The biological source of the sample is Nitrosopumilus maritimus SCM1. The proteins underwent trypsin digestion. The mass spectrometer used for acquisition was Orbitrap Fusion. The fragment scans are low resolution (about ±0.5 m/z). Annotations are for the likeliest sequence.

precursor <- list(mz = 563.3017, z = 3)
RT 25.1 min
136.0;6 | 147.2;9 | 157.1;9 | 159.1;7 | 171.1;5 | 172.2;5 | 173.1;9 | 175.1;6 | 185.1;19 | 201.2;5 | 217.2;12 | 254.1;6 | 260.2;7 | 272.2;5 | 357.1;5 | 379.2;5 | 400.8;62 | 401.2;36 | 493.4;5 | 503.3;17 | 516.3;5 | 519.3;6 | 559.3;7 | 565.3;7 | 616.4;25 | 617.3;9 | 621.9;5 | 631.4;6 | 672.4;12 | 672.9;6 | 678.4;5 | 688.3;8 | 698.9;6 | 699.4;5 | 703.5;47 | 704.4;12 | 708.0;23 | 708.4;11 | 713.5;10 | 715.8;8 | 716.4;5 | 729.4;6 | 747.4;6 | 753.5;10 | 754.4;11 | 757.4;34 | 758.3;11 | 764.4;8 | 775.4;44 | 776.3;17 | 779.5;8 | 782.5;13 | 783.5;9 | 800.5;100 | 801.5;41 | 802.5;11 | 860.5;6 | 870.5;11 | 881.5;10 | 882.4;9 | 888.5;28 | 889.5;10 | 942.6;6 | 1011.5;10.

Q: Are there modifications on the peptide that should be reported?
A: No, nothing to report.

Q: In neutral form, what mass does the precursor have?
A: The m/z less the proton mass (1.00728), all multiplied by 3, is 1686.883 Da.

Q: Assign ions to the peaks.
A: y1 (175.1); y4 (503.3); y5 (616.4); y6 (703.5); y7 (800.5); y7²⁺ (400.8); y10²⁺ (565.3); b3 (357.1); b5 (559.3); b6 (688.3); b7 (775.4); b8 (888.5); b9²⁺ (493.4); b14²⁺ (757.4); y1-H2O (157.1); b7-H2O²⁺ (379.2); b8-H2O (870.5); y5 isotope (617.3); y6 isotope (704.4); b7 isotope (776.3); y7 isotope (801.5); b8 isotope (889.5)

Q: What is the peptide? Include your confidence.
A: KLDSDESIPSLSQIR
Est. probability: 0.99

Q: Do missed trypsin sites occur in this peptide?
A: No cut occurred after K1, so the count is 1.